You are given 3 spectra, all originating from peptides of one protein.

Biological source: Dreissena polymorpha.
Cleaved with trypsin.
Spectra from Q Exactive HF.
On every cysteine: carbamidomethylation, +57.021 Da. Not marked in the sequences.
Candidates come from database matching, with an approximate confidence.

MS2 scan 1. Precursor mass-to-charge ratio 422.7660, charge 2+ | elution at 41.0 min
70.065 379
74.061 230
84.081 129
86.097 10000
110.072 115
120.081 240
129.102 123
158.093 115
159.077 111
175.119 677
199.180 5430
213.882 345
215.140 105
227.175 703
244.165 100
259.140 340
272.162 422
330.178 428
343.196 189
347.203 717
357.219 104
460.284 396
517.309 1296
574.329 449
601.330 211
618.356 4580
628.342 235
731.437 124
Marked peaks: 86.097 = L/I immonium, 199.180 = a2, 618.356 = y6, 517.309 = y5, 347.203 = y3, 227.175 = b2, 175.119 = y1, 330.178 = y3-NH3, 272.162 = ITG internal, 460.284 = y4, 259.140 = y2-NH3, 74.061 = T immonium, 601.330 = y6-NH3, 343.196 = TGIA internal, 731.437 = y7, 158.093 = y1-NH3, 159.077 = TG internal, 215.140 = IT internal, 357.219 = y7-H2O^2+
Ranked matches:
* IITGIATR, probability 99%

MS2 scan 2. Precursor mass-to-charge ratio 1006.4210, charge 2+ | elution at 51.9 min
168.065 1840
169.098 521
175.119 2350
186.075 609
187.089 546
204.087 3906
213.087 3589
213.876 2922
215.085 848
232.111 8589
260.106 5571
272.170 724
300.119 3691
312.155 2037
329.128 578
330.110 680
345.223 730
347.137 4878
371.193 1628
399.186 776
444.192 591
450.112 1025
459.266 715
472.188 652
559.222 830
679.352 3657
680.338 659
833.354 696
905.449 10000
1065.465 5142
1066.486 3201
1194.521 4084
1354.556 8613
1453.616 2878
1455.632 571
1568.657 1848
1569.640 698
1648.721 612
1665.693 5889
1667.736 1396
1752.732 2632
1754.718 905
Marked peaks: 905.449 = y8, 1354.556 = y11, 232.111 = a2, 1665.693 = y14, 260.106 = b2, 1065.465 = y9, 347.137 = b3, 1194.521 = y10, 300.119 = SPD internal, 679.352 = y6, 213.087 = PD internal, 1453.616 = y12, 1752.732 = y15, 175.119 = y1, 312.155 = PDV internal, 1568.657 = y13, 450.112 = CEC internal, 559.222 = b5, 399.186 = VSPD internal, 345.223 = y3, 459.266 = y4, 833.354 = y14^2+, 472.188 = PDVC internal, 444.192 = b4, 329.128 = b3-H2O
Ranked matches:
* CVSPDVCECPEGYNGLR, probability 99%

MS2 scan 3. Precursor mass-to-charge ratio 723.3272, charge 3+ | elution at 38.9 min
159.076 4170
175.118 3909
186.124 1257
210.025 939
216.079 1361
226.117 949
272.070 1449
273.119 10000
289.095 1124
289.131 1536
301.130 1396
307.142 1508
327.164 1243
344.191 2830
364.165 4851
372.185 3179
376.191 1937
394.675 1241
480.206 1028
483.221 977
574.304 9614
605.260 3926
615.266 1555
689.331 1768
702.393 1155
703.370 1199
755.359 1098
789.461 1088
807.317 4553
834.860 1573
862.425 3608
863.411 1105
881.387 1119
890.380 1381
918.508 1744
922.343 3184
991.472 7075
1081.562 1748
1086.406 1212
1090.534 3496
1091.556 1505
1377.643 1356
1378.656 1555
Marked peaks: 273.119 = b3, 574.304 = y5, 991.472 = y8, 364.165 = y3, 159.076 = b2, 862.425 = y7, 1090.534 = y9, 372.185 = b4, 344.191 = a4, 689.331 = y12^2+, 834.860 = y14^2+, 1378.656 = y12 iso1, 289.131 = y2-H2O, 307.142 = y2, 890.380 = y15-NH3^2+, 1377.643 = y12, 702.393 = y6, 289.095 = QC internal, 483.221 = b5-NH3
Ranked matches:
* TGNVQCMGTEVECKPIGCK, probability 99%

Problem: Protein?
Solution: Uncharacterized protein (DPMN_153821, A0A9D4FQL9).

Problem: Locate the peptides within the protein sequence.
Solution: CVSPDVCECPEGYNGLR (248-264), TGNVQCMGTEVECKPIGCK (439-457), IITGIATR (782-789).

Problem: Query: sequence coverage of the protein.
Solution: Together they cover 44 out of 873 residues (5%).